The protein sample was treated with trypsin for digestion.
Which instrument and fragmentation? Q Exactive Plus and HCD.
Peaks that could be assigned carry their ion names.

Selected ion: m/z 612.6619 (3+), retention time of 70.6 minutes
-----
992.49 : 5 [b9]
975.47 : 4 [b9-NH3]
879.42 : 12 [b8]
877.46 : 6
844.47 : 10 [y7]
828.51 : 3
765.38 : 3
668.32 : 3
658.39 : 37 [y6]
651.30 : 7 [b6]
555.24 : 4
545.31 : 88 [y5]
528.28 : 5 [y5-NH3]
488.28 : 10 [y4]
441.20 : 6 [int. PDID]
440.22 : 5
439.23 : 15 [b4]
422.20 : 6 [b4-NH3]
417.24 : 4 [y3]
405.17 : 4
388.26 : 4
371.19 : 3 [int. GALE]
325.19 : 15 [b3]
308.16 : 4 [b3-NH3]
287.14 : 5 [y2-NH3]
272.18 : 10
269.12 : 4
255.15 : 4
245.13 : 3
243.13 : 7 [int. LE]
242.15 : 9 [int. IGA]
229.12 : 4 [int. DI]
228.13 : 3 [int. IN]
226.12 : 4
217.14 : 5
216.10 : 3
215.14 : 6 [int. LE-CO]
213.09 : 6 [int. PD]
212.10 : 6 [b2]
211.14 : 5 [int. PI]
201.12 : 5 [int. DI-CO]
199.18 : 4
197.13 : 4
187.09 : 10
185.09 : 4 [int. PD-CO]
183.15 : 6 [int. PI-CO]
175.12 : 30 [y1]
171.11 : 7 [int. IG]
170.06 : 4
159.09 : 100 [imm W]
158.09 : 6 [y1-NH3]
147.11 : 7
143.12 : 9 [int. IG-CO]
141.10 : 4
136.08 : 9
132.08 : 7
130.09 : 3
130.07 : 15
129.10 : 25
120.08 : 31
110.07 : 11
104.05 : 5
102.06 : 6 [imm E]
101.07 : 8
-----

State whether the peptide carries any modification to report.
Negative.

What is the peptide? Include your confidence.
NPINPDIDLWIGALER
Estimated confidence: 0.99
Other possibilities: none in contention

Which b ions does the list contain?
b2, b3, b4, b6, b8 and b9.

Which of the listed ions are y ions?
y1, y3, y4, y5, y6 and y7.

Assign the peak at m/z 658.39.
The peak at m/z 658.39 is assigned to y6, which represents the last 6 residues (IGALER), charge 1+.